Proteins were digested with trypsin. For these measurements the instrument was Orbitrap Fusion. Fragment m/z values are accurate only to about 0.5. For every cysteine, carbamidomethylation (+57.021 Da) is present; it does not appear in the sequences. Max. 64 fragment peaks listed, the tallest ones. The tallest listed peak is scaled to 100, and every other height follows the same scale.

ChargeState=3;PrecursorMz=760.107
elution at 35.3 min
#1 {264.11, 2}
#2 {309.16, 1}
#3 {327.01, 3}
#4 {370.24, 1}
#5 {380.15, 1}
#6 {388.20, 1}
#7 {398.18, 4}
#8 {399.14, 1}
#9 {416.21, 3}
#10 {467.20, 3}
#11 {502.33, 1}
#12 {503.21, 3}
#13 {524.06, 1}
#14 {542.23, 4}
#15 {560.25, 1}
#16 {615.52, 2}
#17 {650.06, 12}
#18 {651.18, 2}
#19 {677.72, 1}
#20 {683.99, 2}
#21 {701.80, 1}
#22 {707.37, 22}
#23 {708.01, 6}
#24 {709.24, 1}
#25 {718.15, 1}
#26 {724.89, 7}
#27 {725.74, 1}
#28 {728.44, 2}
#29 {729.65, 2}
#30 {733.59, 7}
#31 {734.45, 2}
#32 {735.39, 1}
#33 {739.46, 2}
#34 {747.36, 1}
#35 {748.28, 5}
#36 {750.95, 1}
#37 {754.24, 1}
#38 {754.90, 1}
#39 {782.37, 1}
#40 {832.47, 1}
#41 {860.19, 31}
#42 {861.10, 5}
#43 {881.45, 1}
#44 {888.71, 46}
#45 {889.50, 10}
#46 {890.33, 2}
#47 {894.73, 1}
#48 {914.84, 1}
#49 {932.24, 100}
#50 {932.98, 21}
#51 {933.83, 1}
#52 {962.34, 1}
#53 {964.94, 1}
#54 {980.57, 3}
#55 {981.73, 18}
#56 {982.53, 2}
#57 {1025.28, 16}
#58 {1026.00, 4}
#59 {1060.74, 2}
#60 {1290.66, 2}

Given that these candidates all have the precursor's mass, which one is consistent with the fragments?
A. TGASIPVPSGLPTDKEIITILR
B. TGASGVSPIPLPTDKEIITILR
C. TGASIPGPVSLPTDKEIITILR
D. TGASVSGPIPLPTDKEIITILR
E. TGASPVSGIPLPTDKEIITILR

D - TGASVSGPIPLPTDKEIITILR.

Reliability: near certain
Fragment annotation: y17++ at 932.24, y16++ at 888.71, y15++ at 860.19, y20+++ at 707.37, y18++ at 981.73, y19++ at 1025.28, y11++ at 650.06, b5-H2O at 398.18, b7-H2O at 542.23, b11 at 980.57, b6 at 503.21, b5 at 416.21, y5 at 615.52, y20++ at 1060.74, y19+++ at 683.99, b5-H2O 13C at 399.14